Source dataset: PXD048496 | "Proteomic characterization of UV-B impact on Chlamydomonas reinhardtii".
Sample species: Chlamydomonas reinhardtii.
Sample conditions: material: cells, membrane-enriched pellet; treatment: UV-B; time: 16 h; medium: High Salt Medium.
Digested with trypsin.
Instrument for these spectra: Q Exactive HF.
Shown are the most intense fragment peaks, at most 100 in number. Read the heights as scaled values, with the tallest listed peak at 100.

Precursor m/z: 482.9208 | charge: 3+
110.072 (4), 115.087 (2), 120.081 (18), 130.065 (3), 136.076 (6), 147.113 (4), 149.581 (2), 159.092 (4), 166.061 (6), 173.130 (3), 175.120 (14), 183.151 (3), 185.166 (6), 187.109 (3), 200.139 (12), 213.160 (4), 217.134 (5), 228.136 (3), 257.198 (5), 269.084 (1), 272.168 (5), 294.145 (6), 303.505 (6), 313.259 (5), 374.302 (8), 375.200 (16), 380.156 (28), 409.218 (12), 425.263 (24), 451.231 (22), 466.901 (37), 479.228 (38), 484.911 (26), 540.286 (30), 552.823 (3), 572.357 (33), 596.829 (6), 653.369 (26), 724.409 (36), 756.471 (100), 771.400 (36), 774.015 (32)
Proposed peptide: [Formyl]-HVDVPFAIDHLR (prob. 90%)
PTMs: formylation on the N-terminus | Elemental formula: C66H99N19O18 | Error: -0.7 ppm | Matched intensity: 38% | Taxon: Chlamydomonas reinhardtii | Residues whose order the peaks leave open: V2-D3, P5-F6, H10-L11
What each peak is: 110.072 -> imm(H), 120.081 -> imm(F), 166.061 -> b(1), 175.120 -> y(1), 380.156 -> b(3), 425.263 -> y(3), 451.231 -> a(4), 479.228 -> b(4), 540.286 -> y(4), 653.369 -> y(5), 724.409 -> y(6)